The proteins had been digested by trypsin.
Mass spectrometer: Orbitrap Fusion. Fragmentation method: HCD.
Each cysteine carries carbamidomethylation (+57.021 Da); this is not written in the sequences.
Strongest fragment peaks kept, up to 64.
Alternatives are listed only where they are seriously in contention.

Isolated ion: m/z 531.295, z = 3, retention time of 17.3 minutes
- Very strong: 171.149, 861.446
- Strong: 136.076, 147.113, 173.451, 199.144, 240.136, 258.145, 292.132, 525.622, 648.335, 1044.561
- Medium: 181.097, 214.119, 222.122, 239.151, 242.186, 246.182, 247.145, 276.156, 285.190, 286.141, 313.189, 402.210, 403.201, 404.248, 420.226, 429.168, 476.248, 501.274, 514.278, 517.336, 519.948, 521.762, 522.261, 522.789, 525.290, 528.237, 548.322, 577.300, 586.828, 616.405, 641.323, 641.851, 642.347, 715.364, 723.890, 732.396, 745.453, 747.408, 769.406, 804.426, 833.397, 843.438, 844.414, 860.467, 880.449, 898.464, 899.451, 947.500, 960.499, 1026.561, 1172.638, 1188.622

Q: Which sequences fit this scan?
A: KYQKPSDEVLKEK
Certainty: confident

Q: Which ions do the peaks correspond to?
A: Imm-Y (136.076); y1 (147.113); internal LK (242.186); y2-H2O (258.145); y2 (276.156); internal YQ (292.132); internal KPS (313.189); b3-H2O (402.210); b3-NH3 (403.201); y3 (404.248); b3 (420.226); y9-NH3(2+) (514.278); y4 (517.336); y9(2+) (522.789); parent-H2O(3+) (525.290); parent-NH3(3+) (525.622); b4 (548.322); y10(2+) (586.828); y5 (616.405); y11-H2O(2+) (641.851); y11-NH3(2+) (642.347); b6-NH3 (715.364); y12-NH3(2+) (723.890); b6 (732.396); y6 (745.453); y7-NH3 (843.438); y7 (860.467); y8 (947.500); y9-H2O (1026.561); y9 (1044.561); y10 (1172.638); b10 (1188.622)

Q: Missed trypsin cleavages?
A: Total missed: 2 (after K1 and K11).